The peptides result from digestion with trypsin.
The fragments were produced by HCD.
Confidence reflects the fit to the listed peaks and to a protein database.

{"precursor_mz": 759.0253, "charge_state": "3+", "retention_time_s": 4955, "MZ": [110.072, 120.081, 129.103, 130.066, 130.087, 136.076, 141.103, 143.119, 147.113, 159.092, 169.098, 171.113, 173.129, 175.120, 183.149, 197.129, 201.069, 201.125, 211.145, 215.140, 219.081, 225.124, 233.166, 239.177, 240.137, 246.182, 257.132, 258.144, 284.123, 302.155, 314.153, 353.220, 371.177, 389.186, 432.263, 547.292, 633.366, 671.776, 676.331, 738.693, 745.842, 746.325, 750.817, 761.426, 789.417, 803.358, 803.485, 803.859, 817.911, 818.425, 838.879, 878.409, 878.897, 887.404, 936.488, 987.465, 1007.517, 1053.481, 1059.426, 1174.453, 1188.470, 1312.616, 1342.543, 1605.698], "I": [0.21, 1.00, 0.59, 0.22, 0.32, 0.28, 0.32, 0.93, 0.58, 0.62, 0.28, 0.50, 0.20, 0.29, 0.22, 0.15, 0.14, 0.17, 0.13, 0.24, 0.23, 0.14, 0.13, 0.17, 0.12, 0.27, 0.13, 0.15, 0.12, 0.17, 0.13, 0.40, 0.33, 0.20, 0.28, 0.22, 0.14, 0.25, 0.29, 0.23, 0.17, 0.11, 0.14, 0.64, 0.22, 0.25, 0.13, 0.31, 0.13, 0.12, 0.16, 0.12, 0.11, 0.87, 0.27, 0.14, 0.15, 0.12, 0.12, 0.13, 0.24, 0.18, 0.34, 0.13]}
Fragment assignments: 147.113 -> y(1), 246.182 -> y(2), 432.263 -> y(3), 547.292 -> y(4), 676.331 -> y(5), 789.417 -> y(6), 936.488 -> y(7), 1007.517 -> y(8), 745.842 -> y(13)^2+, 1605.698 -> y(14), 803.358 -> y(14)^2+, 838.879 -> y(15)^2+, 887.404 -> y(16)^2+, 987.465 -> y(18)^2+, 171.113 -> b(2), 302.155 -> b(3), 389.186 -> b(4), 129.103 -> y(1)-H2O, 130.087 -> y(1)-NH3, 878.409 -> y(16)-H2O^2+, 878.897 -> y(16)-NH3^2+, 371.177 -> b(4)-H2O, 143.119 -> a(2), 141.103 -> int(PA-CO), 169.098 -> int(PA), 173.129 -> int(SL-CO), 183.149 -> int(LP-CO), 201.069 -> int(MS-H2O), 201.125 -> int(SL), 211.145 -> int(LP), 219.081 -> int(MS), 284.123 -> int(PAD), 120.081 -> F immonium, 159.092 -> W immonium, 803.859 -> y(14)^2+ isotope
ID: GLMSLPADGSESTAFIEDWVK with a sodium ion in place of a proton (+21.982 Da); the site is not settled
Confidence: very likely